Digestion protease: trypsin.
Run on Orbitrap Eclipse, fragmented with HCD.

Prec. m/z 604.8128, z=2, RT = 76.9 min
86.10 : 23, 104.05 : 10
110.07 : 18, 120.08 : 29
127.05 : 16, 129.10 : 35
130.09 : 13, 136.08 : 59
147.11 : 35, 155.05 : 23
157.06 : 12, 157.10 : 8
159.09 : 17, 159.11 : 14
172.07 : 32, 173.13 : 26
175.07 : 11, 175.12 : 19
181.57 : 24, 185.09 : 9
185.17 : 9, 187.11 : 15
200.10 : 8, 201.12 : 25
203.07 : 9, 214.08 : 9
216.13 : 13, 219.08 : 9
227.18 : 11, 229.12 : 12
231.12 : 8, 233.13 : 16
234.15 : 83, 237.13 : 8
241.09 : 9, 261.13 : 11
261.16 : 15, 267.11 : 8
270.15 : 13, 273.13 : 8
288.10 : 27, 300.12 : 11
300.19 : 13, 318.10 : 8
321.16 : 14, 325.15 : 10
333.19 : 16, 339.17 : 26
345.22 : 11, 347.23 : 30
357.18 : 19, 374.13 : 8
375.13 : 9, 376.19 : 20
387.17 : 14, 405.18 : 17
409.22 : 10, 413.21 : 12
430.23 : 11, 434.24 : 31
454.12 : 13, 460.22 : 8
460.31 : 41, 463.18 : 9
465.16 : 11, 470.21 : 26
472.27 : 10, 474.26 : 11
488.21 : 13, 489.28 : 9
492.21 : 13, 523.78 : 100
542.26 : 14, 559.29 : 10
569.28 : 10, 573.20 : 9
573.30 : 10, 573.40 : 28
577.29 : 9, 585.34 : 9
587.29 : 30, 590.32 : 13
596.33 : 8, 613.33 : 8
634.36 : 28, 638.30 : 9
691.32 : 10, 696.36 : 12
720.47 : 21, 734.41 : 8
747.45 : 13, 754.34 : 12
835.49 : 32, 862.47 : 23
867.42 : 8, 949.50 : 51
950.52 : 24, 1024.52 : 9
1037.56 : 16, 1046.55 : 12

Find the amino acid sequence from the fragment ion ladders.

Precursor at m/z 604.8128 and 2+, hence neutral mass 1207.611 Da.

y series, read from the C-terminus, beginning at water plus a proton (19.018):
y1 147.11: +128.09 = K
y2 234.15: +87.04 = S
y3 347.23: +113.08 = L/I
y4 460.31: +113.08 = L/I
y5 573.40: +113.09 = L/I
y6 720.47: +147.07 = F
y7 835.49: +115.02 = D
y8 950.52: +115.03 = D
y9 1037.56: +87.04 = S
End of the y ladder to MH+: 171.06 = possibly G + N (order not shown)

b ions read from the N-terminal end; the starting point is a proton (1.007):
b2 172.07: +171.06 = possibly G + N (order not shown)
b4 374.13: +202.06 = possibly A + M, or D + S (order not shown)

Partial sequence: [171.06]SDDFLLLSK. L is written for L/I.

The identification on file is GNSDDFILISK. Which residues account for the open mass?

GN accounts for the 171.06 gap (calc. 171.064).
Calculated mass 1207.608 Da; observed 1207.611 Da.

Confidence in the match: 99%
Identified fragments: 86.10 = immonium L/I; 120.08 = immonium F; 129.10 = y1-H2O; 130.09 = y1-NH3; 147.11 = y1; 155.05 = b2-NH3; 172.07 = b2; 216.13 = y2-H2O; 234.15 = y2; 241.09 = b3-H2O; 318.10 = int SDD; 347.23 = y3; 374.13 = b4; 376.19 = int DFI; 460.31 = y4; 465.16 = int SDDF; 573.40 = y5; 720.47 = y6; 835.49 = y7; 950.52 = y8; 1037.56 = y9